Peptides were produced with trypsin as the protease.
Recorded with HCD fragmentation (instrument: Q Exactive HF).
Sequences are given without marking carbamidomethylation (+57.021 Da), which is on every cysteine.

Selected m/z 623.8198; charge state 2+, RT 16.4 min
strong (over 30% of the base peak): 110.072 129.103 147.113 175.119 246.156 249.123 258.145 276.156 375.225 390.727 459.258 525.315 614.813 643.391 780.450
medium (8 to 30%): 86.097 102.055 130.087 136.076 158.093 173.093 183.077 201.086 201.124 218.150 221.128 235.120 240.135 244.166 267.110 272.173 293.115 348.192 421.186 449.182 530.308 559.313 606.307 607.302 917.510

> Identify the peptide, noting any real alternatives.
#1 EAEHHLNQIR [99%]

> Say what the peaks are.
86.10  imm(L/I)
102.06  a_1
110.07  imm(H)
158.09  y_1-NH3
173.09  a_2
175.12  y_1
183.08  b_2-H2O
201.09  b_2
267.11  internal-EH
390.73  y_6 2+
449.18  b_4-H2O
459.26  y_7 2+
530.31  y_4
614.81  p-H2O 2+
643.39  y_5
780.45  y_6
917.51  y_7

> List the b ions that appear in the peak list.
b2.

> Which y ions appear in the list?
y1, y4, y5, y6 and y7.

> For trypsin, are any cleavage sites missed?
No site was missed.

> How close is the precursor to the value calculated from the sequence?
m/z (calc) = 623.8180; error = +2.9 ppm.